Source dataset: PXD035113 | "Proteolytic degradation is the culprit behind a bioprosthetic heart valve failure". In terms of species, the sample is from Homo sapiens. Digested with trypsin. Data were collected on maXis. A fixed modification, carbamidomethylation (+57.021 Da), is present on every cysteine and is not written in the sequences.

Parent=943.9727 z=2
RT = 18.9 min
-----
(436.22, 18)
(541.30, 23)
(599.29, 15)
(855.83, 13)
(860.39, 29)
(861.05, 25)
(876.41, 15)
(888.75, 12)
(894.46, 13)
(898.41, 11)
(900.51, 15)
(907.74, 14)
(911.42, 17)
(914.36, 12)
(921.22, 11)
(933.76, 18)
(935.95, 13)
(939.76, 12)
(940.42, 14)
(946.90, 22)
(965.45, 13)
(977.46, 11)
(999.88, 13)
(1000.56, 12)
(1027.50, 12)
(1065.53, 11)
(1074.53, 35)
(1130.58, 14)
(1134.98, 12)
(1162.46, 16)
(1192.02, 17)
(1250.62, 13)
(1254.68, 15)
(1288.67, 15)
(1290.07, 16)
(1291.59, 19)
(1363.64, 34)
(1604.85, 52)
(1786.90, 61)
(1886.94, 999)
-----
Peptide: (-18.01)-EPQVYTLPPSREEMTK
P(correct): 0.40
Precursor neutral mass: 1885.931 Da
Labelled peaks:
977.46 → y8
1074.53 → y9
1288.67 → y11
436.22 → b4
599.29 → b5
1886.94 → p